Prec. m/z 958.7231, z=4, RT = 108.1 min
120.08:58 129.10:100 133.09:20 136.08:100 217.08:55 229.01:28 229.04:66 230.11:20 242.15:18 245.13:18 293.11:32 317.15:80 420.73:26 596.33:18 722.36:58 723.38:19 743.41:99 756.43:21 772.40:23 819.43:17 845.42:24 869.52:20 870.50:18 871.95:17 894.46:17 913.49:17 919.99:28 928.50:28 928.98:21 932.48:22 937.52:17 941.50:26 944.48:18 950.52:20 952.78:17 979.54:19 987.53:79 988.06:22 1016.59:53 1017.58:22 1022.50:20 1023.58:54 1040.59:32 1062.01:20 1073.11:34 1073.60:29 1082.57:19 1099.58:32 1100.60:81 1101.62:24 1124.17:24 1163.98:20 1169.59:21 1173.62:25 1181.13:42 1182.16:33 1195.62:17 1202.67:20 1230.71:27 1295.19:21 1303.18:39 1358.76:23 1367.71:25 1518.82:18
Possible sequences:
#1 KIEKELEAVC(+57.02)QDVLSLLDNYLIKNC(+57.02)SETQYES, 0.60
Measured neutral mass: 3830.863 Da
Annotated peaks: 136.08 imm. Y; 217.08 y2-H2O; 722.36 b12^2; 819.43 b14-H2O^2; 870.50 b7; 871.95 b15^2; 919.99 b16-NH3^2; 928.50 b16^2; 1023.58 b9-NH3; 1040.59 b9; 1099.58 b19^2

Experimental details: organism=Homo sapiens. Experimental condition: material: frontal cortex; clinical group: Alzheimer's disease. Peptides were generated by digestion with Lys-N. Fragmentation was carried out by HCD, with Orbitrap Eclipse as the instrument.